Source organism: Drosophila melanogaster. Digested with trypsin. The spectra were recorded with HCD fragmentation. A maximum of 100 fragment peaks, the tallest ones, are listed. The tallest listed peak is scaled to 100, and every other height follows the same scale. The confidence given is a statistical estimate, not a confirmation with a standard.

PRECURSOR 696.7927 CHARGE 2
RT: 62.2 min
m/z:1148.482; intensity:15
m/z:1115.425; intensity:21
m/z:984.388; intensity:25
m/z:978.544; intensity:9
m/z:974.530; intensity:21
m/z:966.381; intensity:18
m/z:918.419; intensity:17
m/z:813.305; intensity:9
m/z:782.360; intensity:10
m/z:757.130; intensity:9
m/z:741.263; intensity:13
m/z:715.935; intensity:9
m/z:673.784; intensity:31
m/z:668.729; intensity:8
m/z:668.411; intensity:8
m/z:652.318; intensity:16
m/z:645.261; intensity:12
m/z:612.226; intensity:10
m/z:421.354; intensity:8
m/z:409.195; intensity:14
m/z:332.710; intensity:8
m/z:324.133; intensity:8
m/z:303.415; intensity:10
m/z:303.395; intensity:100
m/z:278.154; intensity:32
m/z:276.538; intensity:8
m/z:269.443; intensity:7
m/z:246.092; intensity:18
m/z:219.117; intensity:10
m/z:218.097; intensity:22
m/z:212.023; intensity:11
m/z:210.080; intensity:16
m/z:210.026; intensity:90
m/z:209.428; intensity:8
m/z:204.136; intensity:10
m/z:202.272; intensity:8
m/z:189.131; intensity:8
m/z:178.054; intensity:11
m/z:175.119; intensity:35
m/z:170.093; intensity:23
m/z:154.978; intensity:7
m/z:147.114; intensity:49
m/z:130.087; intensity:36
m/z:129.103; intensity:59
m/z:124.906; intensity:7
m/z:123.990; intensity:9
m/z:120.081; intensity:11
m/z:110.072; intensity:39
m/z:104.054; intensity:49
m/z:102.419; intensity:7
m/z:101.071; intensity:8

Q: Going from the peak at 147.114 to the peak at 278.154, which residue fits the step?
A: Delta = 131.040; match: methionine (M) (residue mass 131.040).

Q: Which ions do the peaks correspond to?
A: y1 +K at 147.114, y2 +M at 278.154, y3 +M at 409.195, y6 +ATA at 652.318, y8 +HE at 918.419, b2 +NM at 246.092, b5 +NDH at 612.226, b6 +E at 741.263, b9 +ATA at 984.388, b10 +M at 1115.425, y1-H2O at 129.103, y1-NH3 at 130.087, b9-H2O at 966.381, a2 at 218.097, M immonium at 104.054, H immonium at 110.072

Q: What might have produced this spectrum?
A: NMNDHEATAMMK, 99%

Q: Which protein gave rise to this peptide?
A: GH08677p (nmd, Q9VL02), residues 208 to 219.

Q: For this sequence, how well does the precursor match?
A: That is an error of +5.5 ppm, since the calculated m/z is 696.7889.

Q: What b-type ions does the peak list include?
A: b2, b5, b6, b9 and b10.